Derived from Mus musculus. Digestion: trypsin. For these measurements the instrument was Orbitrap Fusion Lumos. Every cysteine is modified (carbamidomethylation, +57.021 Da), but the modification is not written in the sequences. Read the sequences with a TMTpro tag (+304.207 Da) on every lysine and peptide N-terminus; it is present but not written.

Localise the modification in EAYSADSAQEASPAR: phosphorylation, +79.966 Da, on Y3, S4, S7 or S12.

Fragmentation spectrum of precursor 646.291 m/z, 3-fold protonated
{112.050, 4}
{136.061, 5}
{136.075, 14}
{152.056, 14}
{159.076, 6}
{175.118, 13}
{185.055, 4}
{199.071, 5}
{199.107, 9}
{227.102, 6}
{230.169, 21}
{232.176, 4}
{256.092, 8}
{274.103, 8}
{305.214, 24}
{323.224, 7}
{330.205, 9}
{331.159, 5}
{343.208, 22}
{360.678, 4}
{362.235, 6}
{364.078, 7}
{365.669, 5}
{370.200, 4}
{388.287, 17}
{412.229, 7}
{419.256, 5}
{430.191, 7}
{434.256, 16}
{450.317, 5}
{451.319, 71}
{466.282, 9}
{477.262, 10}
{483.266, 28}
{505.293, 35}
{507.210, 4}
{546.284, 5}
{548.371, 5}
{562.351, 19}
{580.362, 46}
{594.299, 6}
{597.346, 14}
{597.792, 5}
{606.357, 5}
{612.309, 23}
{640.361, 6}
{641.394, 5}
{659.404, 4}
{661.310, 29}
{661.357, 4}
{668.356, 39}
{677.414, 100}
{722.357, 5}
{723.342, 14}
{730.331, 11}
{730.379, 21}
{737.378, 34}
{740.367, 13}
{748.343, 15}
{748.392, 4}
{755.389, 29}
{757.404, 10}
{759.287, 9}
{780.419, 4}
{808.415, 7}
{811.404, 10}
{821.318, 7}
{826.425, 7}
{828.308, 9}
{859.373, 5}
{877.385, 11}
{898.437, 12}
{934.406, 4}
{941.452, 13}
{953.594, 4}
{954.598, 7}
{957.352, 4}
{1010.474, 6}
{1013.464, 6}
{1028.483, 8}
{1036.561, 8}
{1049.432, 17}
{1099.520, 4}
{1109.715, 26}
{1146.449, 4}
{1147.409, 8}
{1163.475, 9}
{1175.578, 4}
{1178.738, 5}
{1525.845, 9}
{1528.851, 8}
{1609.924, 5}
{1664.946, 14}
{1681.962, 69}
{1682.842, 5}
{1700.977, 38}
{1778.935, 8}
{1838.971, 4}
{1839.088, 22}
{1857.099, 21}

When tested against b7 at 1028.483 and b8 at 1099.520, the placement at S12 holds and the placement at S7 does not. The modification must be on S12, not on S4, to fit b4 at 755.389, b6 at 941.452 and b7 at 1028.483. Supporting ion data: b3 at 668.356, b4 at 755.389 and b6 at 941.452. Fit: S12, not Y3. The location is S12: EAYSADSAQEAS(ph)PAR.

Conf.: 99%
Peak annotations: Y immonium at 136.075, y1 at 175.118, int. SAD-H2O at 256.092, int. SAD at 274.103, whole tag at 305.214, y3 at 343.208, y4-H3PO4 at 412.229, b1 at 434.256, y5-H3PO4 at 483.266, b2 at 505.293, y6-H3PO4 at 612.309, a3 at 640.361, b3 at 668.356, b4-H2O at 737.378, y7-H3PO4 at 740.367, b4 at 755.389, b5-H2O at 808.415, y8-H3PO4 at 811.404, y7-NH3 at 821.318, b5 at 826.425, y9-H3PO4 at 898.437, b6 at 941.452, b7-H2O at 1010.474, y10-H3PO4 at 1013.464, b7 at 1028.483, b8 at 1099.520